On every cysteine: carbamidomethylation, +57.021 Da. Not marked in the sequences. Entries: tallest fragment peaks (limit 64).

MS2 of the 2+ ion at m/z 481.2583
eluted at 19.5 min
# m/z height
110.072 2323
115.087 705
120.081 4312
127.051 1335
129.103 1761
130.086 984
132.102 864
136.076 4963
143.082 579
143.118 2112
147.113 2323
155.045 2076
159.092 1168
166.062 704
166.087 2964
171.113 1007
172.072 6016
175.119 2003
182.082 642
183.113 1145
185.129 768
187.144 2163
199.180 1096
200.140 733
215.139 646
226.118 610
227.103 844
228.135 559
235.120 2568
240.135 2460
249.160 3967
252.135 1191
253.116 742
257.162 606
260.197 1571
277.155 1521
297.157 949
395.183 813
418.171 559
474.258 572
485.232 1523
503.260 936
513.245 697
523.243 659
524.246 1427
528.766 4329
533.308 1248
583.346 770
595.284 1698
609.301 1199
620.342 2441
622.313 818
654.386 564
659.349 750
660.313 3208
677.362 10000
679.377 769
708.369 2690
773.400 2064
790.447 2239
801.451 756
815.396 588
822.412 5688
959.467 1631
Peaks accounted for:
* 147.113 = y1 +K
* 260.197 = y2 +L
* 533.308 = y4 +SW
* 620.342 = y5 +S
* 677.362 = y6 +G
* 790.447 = y7 +I
* 172.072 = b2 +GN
* 129.103 = y1-H2O
* 130.086 = y1-NH3
* 659.349 = y6-H2O
* 155.045 = b2-NH3
* 257.162 = a3
* 418.171 = int GSSW
* 159.092 = W immonium
Best candidate: GNIGSSWLK [99%]
PTMs: none
Precursor error: -0.9 ppm
Matched intensity: 30%
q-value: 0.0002
Protein: Bifunctional aspartokinase/homoserine dehydrogenase (VC_2684, Q9KNP7)
Organism: Vibrio cholerae
Neutral mass: 960.502 Da

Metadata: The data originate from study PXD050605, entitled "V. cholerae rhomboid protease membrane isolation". The sample derives from Vibrio cholerae O1 biovar El Tor str. N16961. Experimental condition: strain: N16961; material: membrane fraction; fraction: gel band 10. Proteins were proteolysed with trypsin. Spectra were acquired on Orbitrap Fusion Lumos.